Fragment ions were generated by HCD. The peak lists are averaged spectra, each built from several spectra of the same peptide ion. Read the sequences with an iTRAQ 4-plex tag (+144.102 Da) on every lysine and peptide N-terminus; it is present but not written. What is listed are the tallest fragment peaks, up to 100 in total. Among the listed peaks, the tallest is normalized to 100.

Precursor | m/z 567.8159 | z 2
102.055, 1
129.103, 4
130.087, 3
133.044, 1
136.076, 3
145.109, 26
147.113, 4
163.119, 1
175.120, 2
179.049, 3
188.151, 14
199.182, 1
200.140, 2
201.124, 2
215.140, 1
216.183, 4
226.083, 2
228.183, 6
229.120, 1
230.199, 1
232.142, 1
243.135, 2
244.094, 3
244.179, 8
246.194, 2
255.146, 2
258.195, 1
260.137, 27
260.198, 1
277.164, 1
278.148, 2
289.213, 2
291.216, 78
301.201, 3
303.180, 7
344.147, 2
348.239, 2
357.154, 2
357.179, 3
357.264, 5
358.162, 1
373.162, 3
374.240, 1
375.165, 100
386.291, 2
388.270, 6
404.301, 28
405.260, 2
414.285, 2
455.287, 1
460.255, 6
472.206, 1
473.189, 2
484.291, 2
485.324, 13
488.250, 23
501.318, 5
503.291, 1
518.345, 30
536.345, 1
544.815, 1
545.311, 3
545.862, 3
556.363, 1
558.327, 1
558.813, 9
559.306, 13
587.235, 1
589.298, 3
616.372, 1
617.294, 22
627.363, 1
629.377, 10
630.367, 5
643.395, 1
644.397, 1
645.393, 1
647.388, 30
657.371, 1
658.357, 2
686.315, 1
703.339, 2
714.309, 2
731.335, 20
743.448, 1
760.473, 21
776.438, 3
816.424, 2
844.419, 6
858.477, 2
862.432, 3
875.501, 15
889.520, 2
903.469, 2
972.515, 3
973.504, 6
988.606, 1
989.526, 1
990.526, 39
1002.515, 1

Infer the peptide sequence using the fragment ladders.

In neutral form, the 2+ precursor at m/z 567.8159 has a mass of 1133.617 Da.

Reading from the C-terminal end, the y series starts at water plus a proton (19.018):
y1 291.216: +272.198 = K(+144.10)
y2 404.301: +113.085 = L/I
y3 518.345: +114.044 = N
y4 647.388: +129.043 = E
y5 760.473: +113.085 = L/I
y6 875.501: +115.028 = D
From the last y ion up to MH+: 259.12 = D with the terminal +144.10

Reading the b ions from the N-terminus, with a proton (1.007) as the start:
b1 260.137: +259.130 = D with the terminal +144.10
b2 375.165: +115.028 = D
b3 488.250: +113.085 = L/I
b4 617.294: +129.044 = E
b5 731.335: +114.041 = N
b6 844.419: +113.084 = L/I
Remainder from the last b ion to MH+ minus water: 272.19 = K(+144.10)

Spectrum assigned to DDIENLK (calc. 1133.617 Da). Caveat: nothing in these steps tells L from I.

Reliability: very high
Ions assigned: imm(E) at 102.055 | tag ion at 145.109 | DI-CO internal at 201.124 | IE-CO internal at 215.140 | EN-H2O internal at 226.083 | DI internal at 229.120 | a1 at 232.142 | IE internal at 243.135 | EN internal at 244.094 | b1 at 260.137 | y1 at 291.216 | b2-H2O at 357.154 | IEN internal at 357.179 | DIE internal at 358.162 | b2 at 375.165 | y2-H2O at 386.291 | y2 at 404.301 | a3 at 460.255 | DIEN internal at 472.206 | b3 at 488.250 | y3-NH3 at 501.318 | y3 at 518.345 | p-H2O^2 at 558.813 | p-NH3^2 at 559.306 | a4 at 589.298 | b4 at 617.294 | y4-H2O at 629.377 | y4-NH3 at 630.367 | y4 at 647.388 | a5 at 703.339 | b5-NH3 at 714.309 | b5 at 731.335 | y5-NH3 at 743.448 | y5 at 760.473 | a6 at 816.424 | b6 at 844.419 | y6-NH3 at 858.477 | y6 at 875.501